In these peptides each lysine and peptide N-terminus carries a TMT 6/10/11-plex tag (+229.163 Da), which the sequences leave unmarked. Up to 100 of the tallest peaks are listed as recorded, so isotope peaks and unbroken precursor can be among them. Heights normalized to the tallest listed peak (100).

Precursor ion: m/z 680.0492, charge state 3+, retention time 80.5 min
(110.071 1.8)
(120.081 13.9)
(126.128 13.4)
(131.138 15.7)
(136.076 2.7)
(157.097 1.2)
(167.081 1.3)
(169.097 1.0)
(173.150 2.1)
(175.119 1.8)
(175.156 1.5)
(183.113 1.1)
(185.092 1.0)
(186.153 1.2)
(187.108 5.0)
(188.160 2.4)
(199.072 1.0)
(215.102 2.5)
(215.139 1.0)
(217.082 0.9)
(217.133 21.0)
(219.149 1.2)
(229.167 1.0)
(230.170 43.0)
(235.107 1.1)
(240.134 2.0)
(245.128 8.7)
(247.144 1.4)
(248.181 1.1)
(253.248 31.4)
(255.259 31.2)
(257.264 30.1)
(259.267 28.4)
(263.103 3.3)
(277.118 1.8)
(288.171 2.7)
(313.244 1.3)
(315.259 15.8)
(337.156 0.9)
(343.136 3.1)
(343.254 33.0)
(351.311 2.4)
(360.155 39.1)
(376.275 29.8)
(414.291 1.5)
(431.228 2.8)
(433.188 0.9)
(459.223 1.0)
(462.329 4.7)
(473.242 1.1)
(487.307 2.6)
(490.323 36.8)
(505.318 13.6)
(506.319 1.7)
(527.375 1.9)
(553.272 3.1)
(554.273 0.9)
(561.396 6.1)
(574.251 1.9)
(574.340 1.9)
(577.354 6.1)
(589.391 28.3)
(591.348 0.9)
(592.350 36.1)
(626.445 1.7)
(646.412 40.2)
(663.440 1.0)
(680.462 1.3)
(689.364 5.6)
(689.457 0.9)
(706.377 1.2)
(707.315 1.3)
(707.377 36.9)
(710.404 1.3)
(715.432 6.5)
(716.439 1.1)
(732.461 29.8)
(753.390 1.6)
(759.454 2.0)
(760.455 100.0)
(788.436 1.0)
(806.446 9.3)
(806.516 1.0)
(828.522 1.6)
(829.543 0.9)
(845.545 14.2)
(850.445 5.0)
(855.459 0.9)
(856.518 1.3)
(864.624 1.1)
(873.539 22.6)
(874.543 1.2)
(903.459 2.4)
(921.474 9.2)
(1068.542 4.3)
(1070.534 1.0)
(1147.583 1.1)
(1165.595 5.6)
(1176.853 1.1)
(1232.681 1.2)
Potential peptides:
  IFVGNLPFDVDSEK (0.99)
Molecular formula: C89[13C]8H150N18[15N]2O27
Monoisotopic mass: 2037.1188 Da
Intensity explained: 76%
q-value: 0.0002
Order taken from the database: none
Fragment assignments: 376.275 y1 | 505.318 y2 | 592.350 y3 | 707.377 y4 | 806.446 y5 | 921.474 y6 | 1068.542 y7 | 1165.595 y8 | 343.254 b1 | 490.323 b2 | 589.391 b3 | 646.412 b4 | 760.455 b5 | 873.539 b6 | 1232.681 b9 | 487.307 y2-H2O | 574.340 y3-H2O | 689.364 y4-H2O | 788.436 y5-H2O | 903.459 y6-H2O | 1147.583 y8-H2O | 856.518 b6-NH3 | 315.259 a1 | 462.329 a2 | 561.396 a3 | 732.461 a5 | 845.545 a6 | 157.097 internal VG | 187.108 internal DV-CO | 199.072 internal SE-H2O | 215.102 internal DV | 217.082 internal SE | 217.133 internal PF-CO | 219.149 internal FV-CO | 235.107 internal FD-CO | 245.128 internal PF | 247.144 internal FV | 263.103 internal FD | 360.155 internal PFD | 459.223 internal PFDV | 473.242 internal LPFD | 574.251 internal PFDVD | 120.081 imm F | 230.170 tag ion | 126.128 reporter | 131.138 reporter | 506.319 y2 13C | 874.543 b6 13C

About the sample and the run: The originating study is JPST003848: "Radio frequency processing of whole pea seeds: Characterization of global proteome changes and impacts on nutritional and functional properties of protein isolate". The specimen is from Lathyrus oleraceus subsp. oleraceus. Sample conditions: material: seed protein isolate. The sample was digested using trypsin. MS used: Q Exactive.